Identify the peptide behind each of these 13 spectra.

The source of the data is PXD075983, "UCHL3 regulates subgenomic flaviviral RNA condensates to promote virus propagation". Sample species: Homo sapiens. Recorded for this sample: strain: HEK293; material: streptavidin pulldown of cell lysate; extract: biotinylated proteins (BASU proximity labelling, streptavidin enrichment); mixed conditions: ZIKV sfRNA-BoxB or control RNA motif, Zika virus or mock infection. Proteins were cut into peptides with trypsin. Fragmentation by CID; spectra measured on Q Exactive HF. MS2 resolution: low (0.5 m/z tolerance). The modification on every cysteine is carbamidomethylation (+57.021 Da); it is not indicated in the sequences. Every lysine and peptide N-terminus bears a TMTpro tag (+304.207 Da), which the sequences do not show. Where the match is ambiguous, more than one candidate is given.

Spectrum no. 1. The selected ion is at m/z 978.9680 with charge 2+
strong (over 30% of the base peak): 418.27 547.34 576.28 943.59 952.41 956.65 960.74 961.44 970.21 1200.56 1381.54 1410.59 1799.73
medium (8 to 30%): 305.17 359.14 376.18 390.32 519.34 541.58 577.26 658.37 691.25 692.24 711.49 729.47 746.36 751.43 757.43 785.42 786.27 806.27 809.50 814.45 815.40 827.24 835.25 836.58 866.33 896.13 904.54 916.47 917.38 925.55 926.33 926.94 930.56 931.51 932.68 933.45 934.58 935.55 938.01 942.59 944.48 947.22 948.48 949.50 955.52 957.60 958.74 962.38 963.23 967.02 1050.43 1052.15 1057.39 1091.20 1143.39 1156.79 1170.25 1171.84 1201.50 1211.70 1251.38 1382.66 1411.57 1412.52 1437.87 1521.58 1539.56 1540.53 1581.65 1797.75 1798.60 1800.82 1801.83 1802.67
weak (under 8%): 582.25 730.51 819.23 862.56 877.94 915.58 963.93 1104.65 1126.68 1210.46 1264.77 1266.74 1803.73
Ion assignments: 376.18 -> y3 +SNR; 576.28 -> y5 +AE; 691.25 -> y6 +D; 1143.39 -> y9 +YCE; 1200.56 -> y10 +G; 1410.59 -> y12 +PL; 1539.56 -> y13 +E; 418.27 -> b1 +I; 547.34 -> b2 +E; 757.43 -> b4 +PL; 814.45 -> b5 +G; 1266.74 -> b8 +YCE; 1381.54 -> b9 +D; 1581.65 -> b11 +AE; 359.14 -> y3-NH3; 1521.58 -> y13-H2O; 390.32 -> a1; 519.34 -> a2; 729.47 -> a4; 970.21 -> precursor-H2O 2+; 577.26 -> y5 M+1; 1201.50 -> y10 M+1; 1382.66 -> b9 M+1; 1411.57 -> y12 M+1; 1540.53 -> y13 M+1
First choice: IEPLGYCEDAESNR (99%)

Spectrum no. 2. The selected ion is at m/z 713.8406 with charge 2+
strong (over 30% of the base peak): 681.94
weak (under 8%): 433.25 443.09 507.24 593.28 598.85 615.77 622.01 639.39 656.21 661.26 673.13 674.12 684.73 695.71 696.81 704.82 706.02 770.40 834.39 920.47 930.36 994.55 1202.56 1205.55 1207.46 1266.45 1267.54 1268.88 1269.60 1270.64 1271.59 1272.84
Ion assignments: 507.24 -> y4; 834.39 -> y7 +PTE; 994.55 -> y8 +C; 433.25 -> b1 +Q; 593.28 -> b2 +C; 920.47 -> b5 +PTE; 704.82 -> precursor-H2O 2+
First choice: QCPTENM[+15.9949]AR (90%)

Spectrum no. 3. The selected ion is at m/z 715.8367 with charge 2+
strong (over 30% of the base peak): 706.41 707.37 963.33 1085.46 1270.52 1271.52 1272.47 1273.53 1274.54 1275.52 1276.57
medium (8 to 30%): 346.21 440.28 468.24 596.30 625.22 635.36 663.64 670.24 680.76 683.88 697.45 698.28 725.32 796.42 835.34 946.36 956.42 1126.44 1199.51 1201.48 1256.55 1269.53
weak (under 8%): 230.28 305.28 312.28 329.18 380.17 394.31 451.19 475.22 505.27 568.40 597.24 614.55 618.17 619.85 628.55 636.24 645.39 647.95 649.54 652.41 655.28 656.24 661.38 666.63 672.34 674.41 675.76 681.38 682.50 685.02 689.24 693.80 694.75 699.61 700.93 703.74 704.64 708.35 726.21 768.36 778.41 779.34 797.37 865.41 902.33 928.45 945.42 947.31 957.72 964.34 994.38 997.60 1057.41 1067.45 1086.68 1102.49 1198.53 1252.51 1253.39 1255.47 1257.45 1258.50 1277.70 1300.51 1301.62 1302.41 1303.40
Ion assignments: 346.21 -> y3 +NGR; 475.22 -> y4 +E; 635.36 -> y5 +C; 706.41 -> y6 +A; 835.34 -> y7 +E; 963.33 -> y8 +Q; 468.24 -> b1 +Y; 596.30 -> b2 +Q; 725.32 -> b3 +E; 796.42 -> b4 +A; 956.42 -> b5 +C; 1085.46 -> b6 +E; 1199.51 -> b7 +N; 1256.55 -> b8 +G; 329.18 -> y3-NH3; 618.17 -> y5-NH3; 689.24 -> y6-NH3; 945.42 -> y8-H2O; 946.36 -> y8-NH3; 778.41 -> b4-H2O; 779.34 -> b4-NH3; 1067.45 -> b6-H2O; 440.28 -> a1; 568.40 -> a2; 697.45 -> a3; 768.36 -> a4; 928.45 -> a5; 597.24 -> b2 M+1; 636.24 -> y5 M+1; 726.21 -> b3 M+1; 797.37 -> b4 M+1; 947.31 -> y8-NH3 M+1; 964.34 -> y8 M+1; 1257.45 -> b8 M+1
First choice: YQEACENGR (99%)

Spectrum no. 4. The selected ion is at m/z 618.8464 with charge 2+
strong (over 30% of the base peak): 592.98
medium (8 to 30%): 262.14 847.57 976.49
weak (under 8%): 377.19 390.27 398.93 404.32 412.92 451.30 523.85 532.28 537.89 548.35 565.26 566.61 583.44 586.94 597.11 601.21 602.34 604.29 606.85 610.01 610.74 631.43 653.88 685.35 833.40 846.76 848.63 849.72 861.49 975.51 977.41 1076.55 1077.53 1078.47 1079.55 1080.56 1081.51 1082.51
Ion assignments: 390.27 -> y3 +TNR; 847.57 -> b5; 610.01 -> precursor-H2O 2+; 848.63 -> b5 M+1
First choice: VQVTDTNR (90%)

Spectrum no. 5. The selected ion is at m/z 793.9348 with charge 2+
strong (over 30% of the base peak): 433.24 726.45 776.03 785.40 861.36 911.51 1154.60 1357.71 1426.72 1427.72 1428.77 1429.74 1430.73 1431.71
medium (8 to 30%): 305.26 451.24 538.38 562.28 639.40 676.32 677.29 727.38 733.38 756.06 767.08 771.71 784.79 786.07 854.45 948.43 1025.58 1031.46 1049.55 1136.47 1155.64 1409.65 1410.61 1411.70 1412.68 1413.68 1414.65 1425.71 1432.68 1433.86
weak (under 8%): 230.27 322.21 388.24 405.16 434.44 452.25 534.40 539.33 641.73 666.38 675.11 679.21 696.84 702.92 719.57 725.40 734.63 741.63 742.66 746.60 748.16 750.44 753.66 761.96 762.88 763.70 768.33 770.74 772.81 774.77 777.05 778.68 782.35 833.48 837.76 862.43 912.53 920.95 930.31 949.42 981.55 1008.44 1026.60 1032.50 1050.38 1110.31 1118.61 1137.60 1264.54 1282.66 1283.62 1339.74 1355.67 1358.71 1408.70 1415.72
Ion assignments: 451.24 -> y1 +K; 538.38 -> y2 +S; 639.40 -> y3 +T; 726.45 -> y4 +S; 854.45 -> y5 +Q; 911.51 -> y6 +G; 1025.58 -> y7 +N; 1154.60 -> y8 +E; 433.24 -> b1 +Q; 562.28 -> b2 +E; 676.32 -> b3 +N; 733.38 -> b4 +G; 861.36 -> b5 +Q; 948.43 -> b6 +S; 1049.55 -> b7 +T; 1136.47 -> b8 +S; 1008.44 -> y7-NH3; 1031.46 -> b7-H2O; 1118.61 -> b8-H2O; 534.40 -> a2; 833.48 -> a5; 785.40 -> precursor-H2O 2+; 452.25 -> y1 M+1; 539.33 -> y2 M+1; 677.29 -> b3 M+1; 727.38 -> y4 M+1; 862.43 -> b5 M+1; 912.53 -> y6 M+1; 949.42 -> b6 M+1; 1026.60 -> y7 M+1; 1050.38 -> b7 M+1; 1155.64 -> y8 M+1
First choice: QENGQSTSK (99%)

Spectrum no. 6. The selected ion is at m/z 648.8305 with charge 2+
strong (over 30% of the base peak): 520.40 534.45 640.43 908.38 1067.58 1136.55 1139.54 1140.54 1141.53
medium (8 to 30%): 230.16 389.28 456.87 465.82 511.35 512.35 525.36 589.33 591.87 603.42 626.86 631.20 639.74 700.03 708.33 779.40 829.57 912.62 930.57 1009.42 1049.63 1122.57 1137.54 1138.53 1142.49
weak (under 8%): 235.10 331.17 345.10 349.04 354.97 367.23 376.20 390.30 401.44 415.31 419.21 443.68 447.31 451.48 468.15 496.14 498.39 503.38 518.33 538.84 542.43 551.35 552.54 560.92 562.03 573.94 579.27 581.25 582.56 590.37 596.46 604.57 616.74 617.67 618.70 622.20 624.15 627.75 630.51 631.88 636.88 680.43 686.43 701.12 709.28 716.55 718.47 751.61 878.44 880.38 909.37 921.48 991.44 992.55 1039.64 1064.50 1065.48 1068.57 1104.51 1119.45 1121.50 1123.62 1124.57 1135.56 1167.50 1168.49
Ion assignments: 389.28 -> y3 +TLR; 518.33 -> y4 +E; 589.33 -> y5 +A; 718.47 -> y6 +E; 878.44 -> y7 +C; 419.21 -> b1 +N; 579.27 -> b2 +C; 708.33 -> b3 +E; 779.40 -> b4 +A; 908.38 -> b5 +E; 1009.42 -> b6 +T; 1122.57 -> b7 +L; 991.44 -> b6-H2O; 1104.51 -> b7-H2O; 551.35 -> a2; 680.43 -> a3; 880.38 -> a5; 639.74 -> precursor-H2O 2+; 390.30 -> y3 M+1; 590.37 -> y5 M+1; 709.28 -> b3 M+1; 909.37 -> b5 M+1; 1123.62 -> b7 M+1
First choice: NCEAETLR (99%)

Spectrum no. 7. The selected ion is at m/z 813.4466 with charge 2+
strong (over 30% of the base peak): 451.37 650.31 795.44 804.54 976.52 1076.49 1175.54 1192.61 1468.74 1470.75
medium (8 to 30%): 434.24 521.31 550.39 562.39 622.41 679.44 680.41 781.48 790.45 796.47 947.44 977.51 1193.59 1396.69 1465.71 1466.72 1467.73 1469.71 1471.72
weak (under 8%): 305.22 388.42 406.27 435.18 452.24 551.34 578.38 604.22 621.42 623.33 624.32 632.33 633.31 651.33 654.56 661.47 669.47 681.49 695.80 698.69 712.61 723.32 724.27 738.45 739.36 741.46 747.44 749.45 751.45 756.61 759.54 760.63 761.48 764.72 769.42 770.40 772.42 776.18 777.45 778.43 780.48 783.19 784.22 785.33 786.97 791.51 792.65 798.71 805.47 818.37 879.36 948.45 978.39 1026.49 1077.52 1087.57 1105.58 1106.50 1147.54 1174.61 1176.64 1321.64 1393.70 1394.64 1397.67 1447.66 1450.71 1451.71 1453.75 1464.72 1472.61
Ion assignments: 451.37 -> y1 +K; 550.39 -> y2 +V; 679.44 -> y3 +E; 976.52 -> y6 +PAE; 1105.58 -> y7 +E; 1192.61 -> y8 +S; 434.24 -> b1 +E; 521.31 -> b2 +S; 650.31 -> b3 +E; 747.44 -> b4 +P; 818.37 -> b5 +A; 947.44 -> b6 +E; 1076.49 -> b7 +E; 1175.54 -> b8 +V; 661.47 -> y3-H2O; 1087.57 -> y7-H2O; 1174.61 -> y8-H2O; 632.33 -> b3-H2O; 406.27 -> a1; 622.41 -> a3; 1147.54 -> a8; 790.45 -> y4-H2O or a5; 804.54 -> precursor-H2O 2+; 435.18 -> b1 M+1; 452.24 -> y1 M+1; 551.34 -> y2 M+1; 651.33 -> b3 M+1; 680.41 -> y3 M+1; 948.45 -> b6 M+1; 977.51 -> y6 M+1; 1077.52 -> b7 M+1; 1106.50 -> y7 M+1; 1176.64 -> b8 M+1; 1193.59 -> y8 M+1
First choice: ESEPAEEVK (99%)

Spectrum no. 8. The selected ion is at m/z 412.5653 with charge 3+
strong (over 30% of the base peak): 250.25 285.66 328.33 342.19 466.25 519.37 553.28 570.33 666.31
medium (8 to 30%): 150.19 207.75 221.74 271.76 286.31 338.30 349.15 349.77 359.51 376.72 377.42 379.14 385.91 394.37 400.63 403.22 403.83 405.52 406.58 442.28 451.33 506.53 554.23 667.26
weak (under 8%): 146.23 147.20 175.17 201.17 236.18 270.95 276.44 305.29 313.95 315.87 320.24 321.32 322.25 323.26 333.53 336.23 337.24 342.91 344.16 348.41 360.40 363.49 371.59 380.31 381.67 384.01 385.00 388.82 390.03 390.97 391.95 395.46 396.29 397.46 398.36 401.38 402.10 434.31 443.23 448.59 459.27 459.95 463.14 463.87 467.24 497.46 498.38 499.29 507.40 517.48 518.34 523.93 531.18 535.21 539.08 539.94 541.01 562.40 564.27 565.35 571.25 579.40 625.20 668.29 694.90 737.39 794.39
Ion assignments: 175.17 -> y1 +R; 379.14 -> y3 +GF; 466.25 -> y4 +S; 553.28 -> y5 +S; 666.31 -> y6 +I; 737.39 -> y7 +A; 794.39 -> y8 +G; 442.28 -> b1 +H; 221.74 -> b1 2+; 499.29 -> b2 +G; 250.25 -> b2 2+; 570.33 -> b3 +A; 285.66 -> b3 2+; 342.19 -> b4 2+ +I; 385.91 -> b5 2+ +S; 376.72 -> b5-H2O 2+; 380.31 -> y3 M+1; 443.23 -> b1 M+1; 467.24 -> y4 M+1; 554.23 -> y5 M+1; 571.25 -> b3 M+1; 667.26 -> y6 M+1
First choice: HGAISSGFR (99%)

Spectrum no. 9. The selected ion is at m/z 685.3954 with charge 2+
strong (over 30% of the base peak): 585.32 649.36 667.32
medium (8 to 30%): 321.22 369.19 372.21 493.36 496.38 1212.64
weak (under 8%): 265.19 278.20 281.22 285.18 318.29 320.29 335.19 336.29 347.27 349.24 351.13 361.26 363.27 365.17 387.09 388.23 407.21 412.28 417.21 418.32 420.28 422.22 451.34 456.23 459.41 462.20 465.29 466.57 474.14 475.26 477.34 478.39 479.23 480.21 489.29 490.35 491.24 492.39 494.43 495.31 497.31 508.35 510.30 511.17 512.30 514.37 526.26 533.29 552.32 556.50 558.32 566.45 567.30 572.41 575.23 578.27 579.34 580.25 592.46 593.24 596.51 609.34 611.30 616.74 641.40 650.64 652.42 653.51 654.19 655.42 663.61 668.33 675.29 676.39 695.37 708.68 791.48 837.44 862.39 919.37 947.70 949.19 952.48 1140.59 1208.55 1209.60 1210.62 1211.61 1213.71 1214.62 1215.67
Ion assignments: 451.34 -> y1 +K; 579.34 -> y3 +AG; 837.44 -> y5 +EE; 952.48 -> y6 +D; 418.32 -> b1 +L; 533.29 -> b2 +D; 919.37 -> b6; 490.35 -> y2-H2O; 491.24 -> y2-H2O M+1; 580.25 -> y3 M+1
First choice: LDEEAGK (90%)

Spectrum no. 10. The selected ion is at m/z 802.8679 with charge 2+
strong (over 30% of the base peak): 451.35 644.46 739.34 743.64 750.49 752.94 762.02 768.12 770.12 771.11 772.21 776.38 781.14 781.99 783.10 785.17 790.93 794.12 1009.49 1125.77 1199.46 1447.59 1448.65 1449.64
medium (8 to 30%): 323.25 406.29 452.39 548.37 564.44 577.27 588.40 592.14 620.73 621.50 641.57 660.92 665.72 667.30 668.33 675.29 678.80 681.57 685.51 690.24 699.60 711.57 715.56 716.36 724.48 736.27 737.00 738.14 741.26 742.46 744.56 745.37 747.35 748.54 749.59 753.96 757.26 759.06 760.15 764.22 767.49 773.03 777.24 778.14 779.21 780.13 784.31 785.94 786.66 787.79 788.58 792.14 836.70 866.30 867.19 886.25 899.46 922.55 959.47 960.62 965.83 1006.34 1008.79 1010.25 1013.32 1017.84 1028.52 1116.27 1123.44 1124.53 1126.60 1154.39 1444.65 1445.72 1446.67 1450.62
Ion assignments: 577.27 -> y4; 866.30 -> y6 +CE; 1013.32 -> y7 +F; 1199.46 -> y8 +W; 406.29 -> b1 +T; 739.34 -> b3 +WF; 899.46 -> b4 +C; 1028.52 -> b5 +E; 564.44 -> a2; 794.12 -> precursor-H2O 2+
First choice: TWFCECNQR (90%)

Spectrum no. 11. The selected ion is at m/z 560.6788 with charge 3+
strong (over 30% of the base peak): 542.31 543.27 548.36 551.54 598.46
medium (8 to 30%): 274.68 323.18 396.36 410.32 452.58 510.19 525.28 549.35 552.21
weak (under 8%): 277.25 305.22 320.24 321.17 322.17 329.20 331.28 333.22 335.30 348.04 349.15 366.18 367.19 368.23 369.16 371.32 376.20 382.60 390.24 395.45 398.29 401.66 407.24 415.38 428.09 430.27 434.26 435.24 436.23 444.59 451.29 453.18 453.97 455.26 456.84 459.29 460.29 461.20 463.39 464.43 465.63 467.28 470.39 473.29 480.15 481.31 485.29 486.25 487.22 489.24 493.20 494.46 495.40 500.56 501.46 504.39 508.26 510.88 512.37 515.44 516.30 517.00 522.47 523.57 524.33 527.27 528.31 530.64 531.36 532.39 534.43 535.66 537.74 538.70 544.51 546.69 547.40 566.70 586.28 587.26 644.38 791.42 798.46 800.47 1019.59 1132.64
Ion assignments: 451.29 -> y1 +K; 548.36 -> y2 +P; 274.68 -> y2 2+; 791.42 -> b4; 396.36 -> b4 2+; 452.58 -> b5 2+ +L; 510.19 -> b6 2+ or y6-H2O 2+; 549.35 -> y2 M+1
First choice: EPLFLDLPK (90%)

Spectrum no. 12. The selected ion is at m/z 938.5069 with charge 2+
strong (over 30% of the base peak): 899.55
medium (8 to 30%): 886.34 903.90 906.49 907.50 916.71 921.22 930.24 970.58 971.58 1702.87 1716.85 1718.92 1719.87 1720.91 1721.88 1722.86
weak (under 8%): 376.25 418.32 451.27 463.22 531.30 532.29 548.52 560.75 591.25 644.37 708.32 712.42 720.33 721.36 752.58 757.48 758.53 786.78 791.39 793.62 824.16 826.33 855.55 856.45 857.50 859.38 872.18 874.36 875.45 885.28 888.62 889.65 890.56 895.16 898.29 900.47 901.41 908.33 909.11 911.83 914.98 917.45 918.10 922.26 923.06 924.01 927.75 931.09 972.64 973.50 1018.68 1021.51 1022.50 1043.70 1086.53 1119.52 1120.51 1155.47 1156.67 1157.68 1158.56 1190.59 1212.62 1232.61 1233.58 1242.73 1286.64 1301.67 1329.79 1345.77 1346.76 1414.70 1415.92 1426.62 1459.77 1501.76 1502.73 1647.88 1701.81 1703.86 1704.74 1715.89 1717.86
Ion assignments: 418.32 -> y3 +QDR; 531.30 -> y4 +L; 644.37 -> y5 +I; 757.48 -> y6 +L; 856.45 -> y7 +V; 970.58 -> y8 +N; 1156.67 -> y10 +AD; 376.25 -> b1 +A; 463.22 -> b2 +S; 591.25 -> b3 +Q; 720.33 -> b4 +E; 791.39 -> b5 +A; 906.49 -> b6 +D; 1119.52 -> b8 +NV; 1232.61 -> b9 +L; 1345.77 -> b10 +I; 1701.81 -> b13 +LQD; 721.36 -> b4 M+1; 907.50 -> b6 M+1; 1157.68 -> y10 M+1
First choice: ASQEADNVLILQDR (90%)

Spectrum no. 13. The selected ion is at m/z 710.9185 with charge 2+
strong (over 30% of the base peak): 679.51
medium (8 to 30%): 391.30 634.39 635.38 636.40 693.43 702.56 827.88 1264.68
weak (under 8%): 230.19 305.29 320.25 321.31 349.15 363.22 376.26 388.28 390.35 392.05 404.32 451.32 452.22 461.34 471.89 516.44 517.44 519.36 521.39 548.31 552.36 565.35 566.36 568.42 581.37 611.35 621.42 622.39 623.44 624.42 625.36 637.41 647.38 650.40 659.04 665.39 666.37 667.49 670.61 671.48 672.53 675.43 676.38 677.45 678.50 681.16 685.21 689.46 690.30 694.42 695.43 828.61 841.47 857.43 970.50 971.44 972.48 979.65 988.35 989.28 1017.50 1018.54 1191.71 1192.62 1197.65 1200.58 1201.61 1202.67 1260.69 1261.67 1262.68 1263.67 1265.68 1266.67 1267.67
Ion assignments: 451.32 -> y1 +K; 565.35 -> y2 +N; 404.32 -> b1 +V; 693.43 -> b4 +STT; 376.26 -> a1; 566.36 -> y2 M+1; 694.42 -> b4 M+1
First choice: VSTTYNK (90%)